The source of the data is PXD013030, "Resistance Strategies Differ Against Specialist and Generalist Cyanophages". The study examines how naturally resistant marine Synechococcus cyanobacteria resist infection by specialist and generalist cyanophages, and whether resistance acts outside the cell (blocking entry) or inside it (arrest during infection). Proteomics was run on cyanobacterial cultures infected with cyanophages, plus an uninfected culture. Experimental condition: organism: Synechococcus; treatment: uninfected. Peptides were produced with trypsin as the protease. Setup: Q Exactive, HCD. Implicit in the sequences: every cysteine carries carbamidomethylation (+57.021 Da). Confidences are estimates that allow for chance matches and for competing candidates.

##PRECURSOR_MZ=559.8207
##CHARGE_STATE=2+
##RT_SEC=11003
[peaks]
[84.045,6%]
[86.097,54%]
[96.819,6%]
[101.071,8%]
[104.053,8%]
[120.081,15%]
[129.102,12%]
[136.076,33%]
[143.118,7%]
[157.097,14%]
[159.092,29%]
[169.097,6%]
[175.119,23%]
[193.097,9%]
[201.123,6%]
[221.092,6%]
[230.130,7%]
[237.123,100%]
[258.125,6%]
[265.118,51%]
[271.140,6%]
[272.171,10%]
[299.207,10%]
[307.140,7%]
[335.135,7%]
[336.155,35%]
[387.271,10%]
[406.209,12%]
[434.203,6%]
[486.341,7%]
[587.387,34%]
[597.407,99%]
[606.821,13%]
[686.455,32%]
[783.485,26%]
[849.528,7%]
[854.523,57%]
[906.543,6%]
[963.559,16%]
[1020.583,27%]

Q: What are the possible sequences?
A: TYAWPIVLR, probability 0.99

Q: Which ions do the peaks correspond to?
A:
| m/z | ion |
|---|---|
| 175.12 | y1 |
| 387.27 | y3 |
| 597.41 | y5 |
| 299.21 | y5++ |
| 783.49 | y6 |
| 854.52 | y7 |
| 265.12 | b2 |
| 336.16 | b3 |
| 237.12 | a2 |
| 230.13 | AW-CO internal |
| 258.13 | AW internal |
| 86.10 | immonium L/I |
| 136.08 | immonium Y |
| 159.09 | immonium W |

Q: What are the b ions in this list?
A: b2 and b3.